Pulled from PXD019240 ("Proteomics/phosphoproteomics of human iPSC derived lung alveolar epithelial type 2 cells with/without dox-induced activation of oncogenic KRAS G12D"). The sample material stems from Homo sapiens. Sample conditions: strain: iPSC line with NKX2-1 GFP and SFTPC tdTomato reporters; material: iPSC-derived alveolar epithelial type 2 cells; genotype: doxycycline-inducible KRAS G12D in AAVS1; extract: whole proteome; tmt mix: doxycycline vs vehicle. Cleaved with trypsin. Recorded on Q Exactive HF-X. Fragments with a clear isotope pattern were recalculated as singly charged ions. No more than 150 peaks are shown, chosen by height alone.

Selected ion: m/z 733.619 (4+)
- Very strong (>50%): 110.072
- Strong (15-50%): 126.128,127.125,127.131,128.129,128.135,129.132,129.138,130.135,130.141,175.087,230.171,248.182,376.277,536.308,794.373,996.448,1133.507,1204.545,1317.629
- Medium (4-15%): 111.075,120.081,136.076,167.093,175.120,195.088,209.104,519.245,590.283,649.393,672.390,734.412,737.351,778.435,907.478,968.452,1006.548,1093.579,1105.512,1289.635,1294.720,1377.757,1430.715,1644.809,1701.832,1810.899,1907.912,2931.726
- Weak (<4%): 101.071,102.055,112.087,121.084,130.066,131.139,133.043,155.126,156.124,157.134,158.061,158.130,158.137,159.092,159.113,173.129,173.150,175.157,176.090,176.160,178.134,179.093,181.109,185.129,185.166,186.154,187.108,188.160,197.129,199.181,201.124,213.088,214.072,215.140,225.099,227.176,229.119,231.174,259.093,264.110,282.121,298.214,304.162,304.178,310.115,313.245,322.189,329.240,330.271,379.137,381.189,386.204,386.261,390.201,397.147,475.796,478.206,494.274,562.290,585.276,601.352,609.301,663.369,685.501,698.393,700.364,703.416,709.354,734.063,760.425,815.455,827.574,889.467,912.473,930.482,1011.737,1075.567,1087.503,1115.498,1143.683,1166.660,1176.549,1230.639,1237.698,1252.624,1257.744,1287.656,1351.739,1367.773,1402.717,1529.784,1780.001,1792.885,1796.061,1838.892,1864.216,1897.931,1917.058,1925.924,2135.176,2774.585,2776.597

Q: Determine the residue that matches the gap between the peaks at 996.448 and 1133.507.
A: The spacing of 137.059 matches histidine (H), whose residue mass is 137.059.

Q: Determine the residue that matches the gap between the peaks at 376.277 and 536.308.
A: The distance between the peaks is 160.031, which fits the residue mass of cysteine (C) with carbamidomethylation, 160.031.

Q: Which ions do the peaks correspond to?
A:
376.28 → y1
536.31 → y2
649.39 → y3
778.44 → y4
907.48 → y5
1006.55 → y6
1093.58 → y7
1230.64 → y8
1287.66 → y9
390.20 → b1
519.25 → b2
590.28 → b3
737.35 → b4
794.37 → b5
996.45 → b6
1133.51 → b7
1204.55 → b8
1317.63 → b9
1430.72 → b10
1529.78 → b11
1644.81 → b12
1701.83 → b13
1838.89 → b14
1925.92 → b15
760.43 → y4-H2O
889.47 → y5-H2O
1075.57 → y7-H2O
1115.50 → b7-H2O
1907.91 → b15-H2O
562.29 → a3
709.35 → a4
968.45 → a6
1105.51 → a7
1176.55 → a8
1289.64 → a9
1402.72 → a10
1810.90 → a14
1897.93 → a15
157.13 → int AI-CO
159.11 → int SV-CO
167.09 → int GH-CO
181.11 → int HA-CO
185.13 → int AI
187.11 → int SV
195.09 → int GH
199.18 → int II-CO
201.12 → int VE-CO
209.10 → int HA
225.10 → int HS
227.18 → int II
229.12 → int VE
259.09 → int EE
264.11 → int GHS-H2O
282.12 → int GHS
298.21 → int AII
310.12 → int DGH
322.19 → int HAI
381.19 → int GHSV
397.15 → int DGHS
478.21 → int AFGW(+15.99)
102.06 → immonium E
110.07 → immonium H
120.08 → immonium F
133.04 → immonium C(cam)
159.09 → immonium W
230.17 → tag ion
126.13 → tag reporter
127.13 → tag reporter
127.13 → tag reporter
128.13 → tag reporter
128.14 → tag reporter
129.13 → tag reporter
129.14 → tag reporter
130.14 → tag reporter
130.14 → tag reporter
131.14 → tag reporter
111.08 → immonium H isotope
121.08 → immonium F isotope
231.17 → tag ion isotope

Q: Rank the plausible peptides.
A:
#1 (+229.16)-C(+57.02)EAFGW(+15.99)HAIIVDGHSVEELC(+57.02)K(+229.16) | 0.90

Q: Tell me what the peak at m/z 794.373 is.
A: The signal at m/z 794.373 corresponds to b5, namely the first 5 residues (CEAFG), charge 1+.

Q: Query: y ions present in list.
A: y1, y2, y3, y4, y5, y6, y7, y8 and y9.

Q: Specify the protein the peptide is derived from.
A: Transketolase (TKT, P29401), residues 206 to 226.